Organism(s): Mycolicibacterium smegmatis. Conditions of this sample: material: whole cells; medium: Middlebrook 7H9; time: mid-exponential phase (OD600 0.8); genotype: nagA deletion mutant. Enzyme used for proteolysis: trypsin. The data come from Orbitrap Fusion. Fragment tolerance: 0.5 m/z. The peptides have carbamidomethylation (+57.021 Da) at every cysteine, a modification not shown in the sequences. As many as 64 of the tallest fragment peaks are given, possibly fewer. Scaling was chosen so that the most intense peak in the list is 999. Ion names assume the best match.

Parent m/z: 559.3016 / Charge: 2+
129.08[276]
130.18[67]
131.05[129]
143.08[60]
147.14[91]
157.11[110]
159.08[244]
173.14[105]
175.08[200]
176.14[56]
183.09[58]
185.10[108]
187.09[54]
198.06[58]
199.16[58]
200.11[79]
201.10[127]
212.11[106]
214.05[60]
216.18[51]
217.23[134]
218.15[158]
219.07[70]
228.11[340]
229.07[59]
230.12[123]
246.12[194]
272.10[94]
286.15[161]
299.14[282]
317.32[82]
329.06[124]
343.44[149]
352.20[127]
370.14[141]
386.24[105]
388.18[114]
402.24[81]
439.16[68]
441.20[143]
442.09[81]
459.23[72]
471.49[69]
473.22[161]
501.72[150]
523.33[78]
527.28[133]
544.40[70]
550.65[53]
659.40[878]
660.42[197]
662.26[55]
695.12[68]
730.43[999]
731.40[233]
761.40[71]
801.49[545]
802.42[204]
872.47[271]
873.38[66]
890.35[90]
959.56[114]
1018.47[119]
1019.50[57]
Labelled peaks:
a2: 131.05
y1-H2O: 157.11
b2: 159.08
y1: 175.08
a3: 218.15
b3-H2O: 228.11
b3: 246.12
y2-NH3: 286.15
b4-H2O: 299.14
b5-H2O: 370.14
b5: 388.18
y3: 402.24
b6-H2O: 441.20
b6: 459.23
y4: 473.22
y6: 659.40
y6 isotope: 660.42
y7: 730.43
y7 isotope: 731.40
y8: 801.49
y8 isotope: 802.42
y9: 872.47
y9 isotope: 873.38
y10: 959.56
Shortlist:
1. TGSAAAVSAVQR | 0.99
PTMs: none
Chemical formula: C45H80N16O17
Calculated mass: 1116.5887 Da
Matched intensity: 62%
Backbone bonds with an ion: 8 of 11
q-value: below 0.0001
Protein: Spermatogenesis-associated protein 20-like TRX domain-containing protein (MSMEI_5121, I7FJQ8)
Residues: 216-227
Species: Mycolicibacterium smegmatis
Measured neutral mass: 1116.589 Da
Residues whose order the peaks leave open: T1-G2, V7-S8, V10-Q11